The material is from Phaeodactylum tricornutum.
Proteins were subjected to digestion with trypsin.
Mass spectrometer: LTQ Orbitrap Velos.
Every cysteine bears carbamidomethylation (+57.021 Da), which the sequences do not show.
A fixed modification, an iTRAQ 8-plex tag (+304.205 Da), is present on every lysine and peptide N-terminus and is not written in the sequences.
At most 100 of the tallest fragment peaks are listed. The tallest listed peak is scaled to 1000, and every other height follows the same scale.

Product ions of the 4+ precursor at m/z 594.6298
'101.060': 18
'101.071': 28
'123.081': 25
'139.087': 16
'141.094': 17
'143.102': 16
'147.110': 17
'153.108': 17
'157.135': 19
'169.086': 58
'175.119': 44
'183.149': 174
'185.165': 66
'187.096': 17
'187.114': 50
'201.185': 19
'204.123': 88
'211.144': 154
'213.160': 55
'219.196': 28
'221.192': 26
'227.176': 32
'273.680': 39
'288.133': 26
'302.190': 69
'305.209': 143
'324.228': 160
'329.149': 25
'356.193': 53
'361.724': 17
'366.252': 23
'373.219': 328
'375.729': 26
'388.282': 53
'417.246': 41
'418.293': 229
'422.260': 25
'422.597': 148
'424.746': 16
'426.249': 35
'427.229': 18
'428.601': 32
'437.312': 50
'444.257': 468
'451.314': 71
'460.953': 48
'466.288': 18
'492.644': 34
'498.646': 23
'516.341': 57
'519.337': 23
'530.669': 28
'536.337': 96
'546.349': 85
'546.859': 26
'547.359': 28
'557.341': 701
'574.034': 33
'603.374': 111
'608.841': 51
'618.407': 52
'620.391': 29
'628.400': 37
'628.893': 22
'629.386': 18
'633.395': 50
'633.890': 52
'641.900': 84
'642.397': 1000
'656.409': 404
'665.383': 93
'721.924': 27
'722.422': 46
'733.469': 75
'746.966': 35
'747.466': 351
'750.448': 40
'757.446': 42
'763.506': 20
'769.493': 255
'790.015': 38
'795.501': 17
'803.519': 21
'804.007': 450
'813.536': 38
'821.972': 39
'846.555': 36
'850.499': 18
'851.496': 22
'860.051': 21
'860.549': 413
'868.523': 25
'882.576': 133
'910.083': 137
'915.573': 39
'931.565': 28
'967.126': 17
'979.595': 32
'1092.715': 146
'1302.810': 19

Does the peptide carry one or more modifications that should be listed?
None.

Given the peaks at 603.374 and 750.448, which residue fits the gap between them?
gap=147.074; residue=phenylalanine (F); residue mass=147.068

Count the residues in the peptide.
Residues: 16.

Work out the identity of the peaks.
y1 175.119 | y3 373.219 | y3 2+ 187.114 | y4 444.257 | y5 557.341 | y6 656.409 | y7 769.493 | y8 882.576 | y10 1092.715 | y10 2+ 546.859 | y12 2+ 813.536 | y14 2+ 915.573 | y15 2+ 979.595 | b1 418.293 | b2 546.349 | b3 603.374 | b4 750.448 | b5 851.496 | b6 2+ 642.397 | b8 2+ 747.466 | b9 2+ 804.007 | b10 2+ 860.549 | b11 2+ 910.083 | y3-NH3 356.193 | y4-H2O 426.249 | y4-NH3 427.229 | b6-H2O 2+ 633.395 | b6-NH3 2+ 633.890 | b9-NH3 2+ 795.501 | internal PI-CO 183.149 | internal LV-CO 185.165 | internal PI 211.144 | internal LV 213.160 | internal IL 227.176 | internal PIL 324.228 | internal PILL 437.312 | imm(Q) 101.071 | y10 2+ 13C 547.359

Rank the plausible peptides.
IQGFTKPILLVLAPTR
Estimated probability: 99%

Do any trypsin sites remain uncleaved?
No site was missed.

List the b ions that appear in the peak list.
b1, b2, b3, b4, b5, b6, b8, b9, b10 and b11.

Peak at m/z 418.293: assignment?
The signal at m/z 418.293 is annotated b1: the first residue (I), charge 1+.

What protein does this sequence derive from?
RNA helicase (PTTT1_LOCUS30319, A0A8J9S9X0), residues 207 to 222.